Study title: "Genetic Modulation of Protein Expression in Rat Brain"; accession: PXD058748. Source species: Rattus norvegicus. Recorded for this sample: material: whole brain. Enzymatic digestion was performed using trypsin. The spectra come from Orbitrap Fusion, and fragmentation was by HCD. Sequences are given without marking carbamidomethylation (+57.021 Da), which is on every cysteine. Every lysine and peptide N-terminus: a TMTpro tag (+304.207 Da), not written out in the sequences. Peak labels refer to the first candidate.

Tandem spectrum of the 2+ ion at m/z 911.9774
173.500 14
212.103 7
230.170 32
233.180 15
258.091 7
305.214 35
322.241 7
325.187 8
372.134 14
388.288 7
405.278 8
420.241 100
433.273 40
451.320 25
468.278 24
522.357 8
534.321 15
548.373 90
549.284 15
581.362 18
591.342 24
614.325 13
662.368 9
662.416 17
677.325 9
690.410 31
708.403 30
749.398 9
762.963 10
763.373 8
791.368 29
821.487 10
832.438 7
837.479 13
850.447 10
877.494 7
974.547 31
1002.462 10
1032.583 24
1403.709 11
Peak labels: 451.320 -> y1 +K; 548.373 -> y2 +P; 708.403 -> y3 +C; 821.487 -> y4 +L; 1032.583 -> y6 +PN; 1403.709 -> y9 +PCN; 420.241 -> b1 +D; 677.325 -> b3 +PC; 791.368 -> b4 +N; 1002.462 -> b6 +PN; 763.373 -> a4; 212.103 -> NP internal; 258.091 -> PC internal; 325.187 -> PNL internal; 372.134 -> PCN internal; 305.214 -> intact tag
Suggested sequence: DPCNPNLCPK (99%)
Monoisotopic mass: 1821.9363 Da; Precursor mass error: +2.2 ppm; Intensity explained: 52%; Bonds covered: 7 of 9; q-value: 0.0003